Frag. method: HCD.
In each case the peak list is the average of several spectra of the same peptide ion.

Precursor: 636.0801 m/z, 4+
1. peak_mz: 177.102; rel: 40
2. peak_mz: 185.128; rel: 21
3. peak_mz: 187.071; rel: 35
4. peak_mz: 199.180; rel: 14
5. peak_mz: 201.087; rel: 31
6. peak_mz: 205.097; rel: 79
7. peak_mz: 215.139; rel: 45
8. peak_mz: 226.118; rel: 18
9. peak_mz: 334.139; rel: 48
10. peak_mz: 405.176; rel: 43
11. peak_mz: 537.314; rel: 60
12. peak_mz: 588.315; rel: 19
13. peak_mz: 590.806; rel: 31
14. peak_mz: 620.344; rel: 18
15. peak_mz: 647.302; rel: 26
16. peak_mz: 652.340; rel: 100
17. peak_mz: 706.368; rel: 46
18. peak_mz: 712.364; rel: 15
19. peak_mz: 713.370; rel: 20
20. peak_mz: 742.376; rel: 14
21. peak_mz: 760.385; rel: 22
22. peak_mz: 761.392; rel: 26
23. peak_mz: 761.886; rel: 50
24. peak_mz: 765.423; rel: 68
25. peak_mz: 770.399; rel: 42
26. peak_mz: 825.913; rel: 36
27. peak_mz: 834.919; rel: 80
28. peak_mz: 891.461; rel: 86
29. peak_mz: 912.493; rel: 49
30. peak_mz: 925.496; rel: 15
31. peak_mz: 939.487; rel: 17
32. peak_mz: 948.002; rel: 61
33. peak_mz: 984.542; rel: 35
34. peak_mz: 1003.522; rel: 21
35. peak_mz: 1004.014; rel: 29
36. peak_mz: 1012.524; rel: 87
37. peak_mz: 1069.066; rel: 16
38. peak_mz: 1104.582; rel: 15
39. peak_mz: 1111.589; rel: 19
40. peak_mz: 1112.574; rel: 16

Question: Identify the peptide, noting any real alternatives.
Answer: FGEAIELLEQGDKQAFIDSFRK
Est. probability: 0.99

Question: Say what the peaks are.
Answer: y(5) at 652.34 | y(17)^2 at 1012.52 | y(15)^2 at 891.46 | y(14)^2 at 834.92 | b(2) at 205.10 | y(6) at 765.42 | y(16)^2 at 948.00 | y(4) at 537.31 | y(13)-17^2 at 761.89 | y(7) at 912.49 | b(3) at 334.14 | y(12)^2 at 706.37 | b(4) at 405.18 | y(13)^2 at 770.40 | a(2) at 177.10 | y(14)-18^2 at 825.91 | int. GE at 187.07 | int. EA at 201.09 | y(17)-17^2 at 1004.01 | b(6) at 647.30 | y(13)-18^2 at 761.39 | b(7) at 760.39 | int. AI at 185.13 | y(17)-18^2 at 1003.52 | y(9) at 1111.59 | y(10)^2 at 620.34 | y(16)-17^2 at 939.49 | y(18)^2 at 1069.07 | y(9) iso1 at 1112.57 | y(19)^2 at 1104.58 | b(7)-18 at 742.38

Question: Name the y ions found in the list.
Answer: y4, y5, y6, y7, y9, y10, y12, y13, y14, y15, y16, y17, y18 and y19.

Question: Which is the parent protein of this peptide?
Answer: T-protein (tyrA, P07023), residues 324 to 345.

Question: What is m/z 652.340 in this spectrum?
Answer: The peak at m/z 652.340 is y(5): the last 5 residues (DSFRK), charge 1+.